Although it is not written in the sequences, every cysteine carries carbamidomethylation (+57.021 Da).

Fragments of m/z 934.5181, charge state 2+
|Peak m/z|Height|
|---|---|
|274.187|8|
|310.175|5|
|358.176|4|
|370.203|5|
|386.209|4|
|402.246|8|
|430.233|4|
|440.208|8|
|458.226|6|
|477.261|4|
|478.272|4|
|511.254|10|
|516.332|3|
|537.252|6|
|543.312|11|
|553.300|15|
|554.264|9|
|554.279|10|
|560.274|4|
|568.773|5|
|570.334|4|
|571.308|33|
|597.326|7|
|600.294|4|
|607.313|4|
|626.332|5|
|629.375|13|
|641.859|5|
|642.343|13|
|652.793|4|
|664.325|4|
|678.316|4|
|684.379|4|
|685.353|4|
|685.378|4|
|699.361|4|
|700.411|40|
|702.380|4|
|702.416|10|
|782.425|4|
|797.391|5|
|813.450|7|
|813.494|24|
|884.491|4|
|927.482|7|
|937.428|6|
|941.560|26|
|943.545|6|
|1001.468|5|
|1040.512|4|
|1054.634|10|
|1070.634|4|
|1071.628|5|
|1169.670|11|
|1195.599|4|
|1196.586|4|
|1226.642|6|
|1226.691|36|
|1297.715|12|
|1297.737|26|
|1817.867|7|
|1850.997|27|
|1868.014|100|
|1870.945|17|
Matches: {"ELTNLAGDLQIANLQVR": "99%"}
Mods: none
Formula: C80H138N24O27
Calculated mass: 1867.0163 Da
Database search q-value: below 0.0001
From protein: Peptidoglycan-binding LysM (Fjoh_4527, A5FB92)
Residues: 9-25
Protein's organism: Flavobacterium johnsoniae
Order not fixed by the main ion series: E1-L2, T3-N4, N13-L14, V16-R17
Interpreted peaks:
1868.014 → prec
700.411 → y6
1226.691 → y11
571.308 → b5
941.560 → y8
813.494 → y7
553.300 → b5-H2O
629.375 → y5
642.343 → b6
1297.715 → y12
543.312 → a5
1169.670 → y10
1054.634 → y9
554.279 → b5-NH3
274.187 → y2
440.208 → b4-H2O
402.246 → y3
813.450 → y15 2+
927.482 → b9
458.226 → b4
699.361 → b7
430.233 → a4

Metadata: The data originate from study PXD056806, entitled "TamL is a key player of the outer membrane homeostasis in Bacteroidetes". Species sampled: Flavobacterium johnsoniae. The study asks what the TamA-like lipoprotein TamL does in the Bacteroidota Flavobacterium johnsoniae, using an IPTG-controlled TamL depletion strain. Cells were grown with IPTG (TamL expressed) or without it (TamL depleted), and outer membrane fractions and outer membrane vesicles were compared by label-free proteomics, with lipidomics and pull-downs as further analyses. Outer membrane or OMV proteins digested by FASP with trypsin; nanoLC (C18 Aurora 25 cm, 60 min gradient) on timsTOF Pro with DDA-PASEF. Experimental condition: medium: CYE medium. Peptides were produced with trypsin as the protease. Data were collected on timsTOF Pro.